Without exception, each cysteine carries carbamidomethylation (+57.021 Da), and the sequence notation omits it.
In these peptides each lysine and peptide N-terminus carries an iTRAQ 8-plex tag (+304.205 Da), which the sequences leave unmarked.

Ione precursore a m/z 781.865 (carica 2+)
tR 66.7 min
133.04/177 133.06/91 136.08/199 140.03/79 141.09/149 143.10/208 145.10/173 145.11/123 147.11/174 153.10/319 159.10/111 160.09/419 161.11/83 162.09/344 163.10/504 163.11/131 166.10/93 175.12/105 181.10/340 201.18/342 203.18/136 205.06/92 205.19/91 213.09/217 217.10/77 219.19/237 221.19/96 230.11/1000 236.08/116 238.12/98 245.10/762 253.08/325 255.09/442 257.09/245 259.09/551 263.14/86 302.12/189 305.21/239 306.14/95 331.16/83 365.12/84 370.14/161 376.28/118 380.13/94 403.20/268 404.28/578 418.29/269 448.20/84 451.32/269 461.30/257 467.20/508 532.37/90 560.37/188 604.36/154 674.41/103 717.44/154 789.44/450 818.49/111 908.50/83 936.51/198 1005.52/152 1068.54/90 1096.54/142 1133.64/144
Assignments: 370.14 (y3 +M[+15.9949]GF), 467.20 (y4 +P), 404.28 (b1 +V), 461.30 (b2 +G), 560.37 (b3 +V), 674.41 (b4 +N), 789.44 (b5 +D), 936.51 (b6 +F), 1096.54 (b7 +C), 306.14 (y3-CH4SO), 403.20 (y4-CH4SO), 376.28 (a1), 532.37 (a3), 1068.54 (a7), 133.04 (imm C(cam)), 305.21 (tag ion)
Sequence: VGVNDFCPM[+15.9949]GF
Conf.: strong, 90%
Lower-ranked matches: VGVNDFCP[+15.9949]MGF [very weak, 10%]
Same sequence; the site is what is uncertain.
PTMs: oxidation on M9; Formula: C62[13C]7H103N16[15N]O20S2; Calculated monoisotopic mass: 1561.7212 Da; Share of listed intensity explained: 26%; Cleavages seen: 8 of 10; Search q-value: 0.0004; From protein: Biglycan (BGN, P21810); Protein positions: 315-325; Organism: Homo sapiens; Peptide ends: one end was not made by the enzyme; Residues the ladder does not order: M9-F11

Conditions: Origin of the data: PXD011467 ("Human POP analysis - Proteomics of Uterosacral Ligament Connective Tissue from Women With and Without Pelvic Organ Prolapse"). Derived from Homo sapiens. The sample: material: uterosacral ligament connective tissue. The digestion used trypsin. For these measurements the instrument was Q Exactive.